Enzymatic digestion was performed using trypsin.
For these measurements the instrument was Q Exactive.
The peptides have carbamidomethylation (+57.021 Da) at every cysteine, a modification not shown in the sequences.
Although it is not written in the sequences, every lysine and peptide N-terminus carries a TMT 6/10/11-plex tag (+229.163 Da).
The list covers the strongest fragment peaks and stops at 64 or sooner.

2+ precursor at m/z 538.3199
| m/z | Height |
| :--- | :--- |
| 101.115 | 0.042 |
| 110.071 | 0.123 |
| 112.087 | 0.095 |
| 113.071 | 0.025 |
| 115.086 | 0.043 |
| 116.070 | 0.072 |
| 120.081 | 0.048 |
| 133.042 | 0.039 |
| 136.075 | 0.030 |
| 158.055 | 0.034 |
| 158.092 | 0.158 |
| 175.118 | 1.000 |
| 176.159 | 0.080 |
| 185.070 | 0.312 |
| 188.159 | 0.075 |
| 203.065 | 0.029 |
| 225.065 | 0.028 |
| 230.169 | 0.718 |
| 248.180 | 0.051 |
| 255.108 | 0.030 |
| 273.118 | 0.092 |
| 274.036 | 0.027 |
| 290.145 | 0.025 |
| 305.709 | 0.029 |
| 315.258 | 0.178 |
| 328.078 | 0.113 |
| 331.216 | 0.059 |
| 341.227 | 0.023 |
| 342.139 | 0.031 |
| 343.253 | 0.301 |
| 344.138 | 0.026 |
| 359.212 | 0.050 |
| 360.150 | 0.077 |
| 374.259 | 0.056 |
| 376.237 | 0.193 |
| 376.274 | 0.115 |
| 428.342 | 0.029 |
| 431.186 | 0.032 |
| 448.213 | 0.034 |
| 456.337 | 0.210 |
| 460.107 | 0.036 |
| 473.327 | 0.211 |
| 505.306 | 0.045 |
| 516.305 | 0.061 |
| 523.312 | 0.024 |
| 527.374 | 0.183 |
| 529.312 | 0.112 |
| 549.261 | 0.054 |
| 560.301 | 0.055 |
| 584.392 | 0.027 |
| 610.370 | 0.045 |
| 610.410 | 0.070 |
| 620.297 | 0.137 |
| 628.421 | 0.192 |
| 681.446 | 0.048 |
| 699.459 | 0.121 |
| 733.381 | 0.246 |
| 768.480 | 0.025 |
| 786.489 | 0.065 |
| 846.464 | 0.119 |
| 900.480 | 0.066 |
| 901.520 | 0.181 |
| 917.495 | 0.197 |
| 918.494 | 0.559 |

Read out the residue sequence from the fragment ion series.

The precursor is at m/z 538.3199, its charge is 2+, and its neutral mass is 1074.625 Da.

Reading the y ions from the C-terminus, with water plus a proton (19.018) as the start:
y1 175.118: +156.100 = R
y2 290.145: +115.027 = D
y4 448.213: +158.068 = a gap consistent with A + S, or G + T
y5 549.261: +101.048 = T
y6 620.297: +71.036 = A
y7 733.381: +113.084 = L/I
From the final y ion to the full peptide (MH+): 342.25 = L/I with the terminal +229.16

b ions read from the N-terminal end; the starting point is a proton (1.007):
b1 343.253: +342.246 = L/I with the terminal +229.16
b2 456.337: +113.084 = L/I
b3 527.374: +71.037 = A
b4 628.421: +101.047 = T
b5 699.459: +71.038 = A
b6 786.489: +87.030 = S
b7 901.520: +115.031 = D
(MH+ - H2O) less the final b ion: 156.10 = R

The matched peptide is LLATASDR, calculated mass 1074.624 Da. Caveat: nothing in these steps tells L from I.

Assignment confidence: very high
Ions assigned:
y1 175.118
y2 290.145
y4 448.213
y5 549.261
y6 620.297
y7 733.381
b1 343.253
b2 456.337
b3 527.374
b4 628.421
b5 699.459
b6 786.489
b7 901.520
y1-NH3 158.092
y2-NH3 273.118
y3-NH3 360.150
y4-NH3 431.186
b4-H2O 610.410
b5-H2O 681.446
b6-H2O 768.480
a1 315.258
a2 428.342
precursor-H2O++ 529.312
int. SD 203.065
imm R-NH3 112.087
intact tag 230.169